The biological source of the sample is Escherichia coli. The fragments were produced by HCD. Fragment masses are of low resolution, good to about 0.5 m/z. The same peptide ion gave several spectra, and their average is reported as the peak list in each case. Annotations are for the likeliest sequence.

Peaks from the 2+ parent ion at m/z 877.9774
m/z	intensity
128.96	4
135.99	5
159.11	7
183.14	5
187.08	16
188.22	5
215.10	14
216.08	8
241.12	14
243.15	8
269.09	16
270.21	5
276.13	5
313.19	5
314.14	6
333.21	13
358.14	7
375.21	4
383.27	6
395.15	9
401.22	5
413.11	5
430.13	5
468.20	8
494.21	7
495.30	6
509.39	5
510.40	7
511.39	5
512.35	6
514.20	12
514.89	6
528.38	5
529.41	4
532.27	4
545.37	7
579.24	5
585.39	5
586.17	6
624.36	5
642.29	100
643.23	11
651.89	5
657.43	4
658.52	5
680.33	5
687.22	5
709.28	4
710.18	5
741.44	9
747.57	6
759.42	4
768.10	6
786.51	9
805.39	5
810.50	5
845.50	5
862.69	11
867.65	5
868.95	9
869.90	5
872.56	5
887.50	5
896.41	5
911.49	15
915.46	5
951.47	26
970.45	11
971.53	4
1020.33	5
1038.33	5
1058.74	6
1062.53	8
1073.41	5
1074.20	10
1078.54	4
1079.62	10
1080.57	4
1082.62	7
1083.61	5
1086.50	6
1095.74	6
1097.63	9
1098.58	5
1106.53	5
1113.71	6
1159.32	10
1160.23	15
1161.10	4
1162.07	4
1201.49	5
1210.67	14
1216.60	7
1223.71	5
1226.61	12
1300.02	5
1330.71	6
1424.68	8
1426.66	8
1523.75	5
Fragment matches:
y2 333.21
y4 545.37
y5 642.29
y6 741.44
y8 951.47
y9 1079.62
y10 1226.61
y12 1426.66
b2 216.08
b10 1113.71
b11 1210.67
y5-H2O 624.36
y9-NH3 1062.53
b4-NH3 413.11
b5-NH3 512.35
b7-H2O 786.51
parent-H2O(2+) 868.95
imm. W 159.11
y5 M+1 643.23
y9 M+1 1080.57
ID: QSLTVFQPLVPPDWK
Confidence: 0.99
Modified residues: none; Intensity explained: 35%; Backbone bonds with an ion: 9 of 14; Order taken from the database: Q1-S2, T4-V5, P8-L9, P12-D13, W14-K15